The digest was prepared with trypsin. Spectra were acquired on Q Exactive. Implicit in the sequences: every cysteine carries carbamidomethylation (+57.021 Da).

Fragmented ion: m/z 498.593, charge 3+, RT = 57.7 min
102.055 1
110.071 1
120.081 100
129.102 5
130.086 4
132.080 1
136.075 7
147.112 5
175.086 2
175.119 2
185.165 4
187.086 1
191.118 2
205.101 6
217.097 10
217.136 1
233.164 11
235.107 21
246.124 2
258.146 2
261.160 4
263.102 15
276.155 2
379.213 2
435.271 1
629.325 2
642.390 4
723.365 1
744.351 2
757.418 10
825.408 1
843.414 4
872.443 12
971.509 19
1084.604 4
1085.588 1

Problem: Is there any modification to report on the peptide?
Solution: Negative.

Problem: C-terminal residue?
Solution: The residue is lysine (K).

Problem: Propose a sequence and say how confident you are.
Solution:
1) FDFLVDDRPLEK (near certain)

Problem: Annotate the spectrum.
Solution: 147.11 y1+ +K, 276.16 y2+ +E, 642.39 y5+ +RPL, 757.42 y6+ +D, 379.21 y6++, 872.44 y7+ +D, 971.51 y8+ +V, 1084.60 y9+ +L, 263.10 b2+ +FD, 129.10 y1-H2O+, 130.09 y1-NH3+, 258.15 y2-H2O+, 235.11 a2+, 233.16 internal-FL-CO, 261.16 internal-FL, 102.06 immonium E, 120.08 immonium F

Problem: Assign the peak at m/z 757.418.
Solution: m/z 757.418 is labelled y6+, which refers to the last 6 residues (DRPLEK), charge 1+.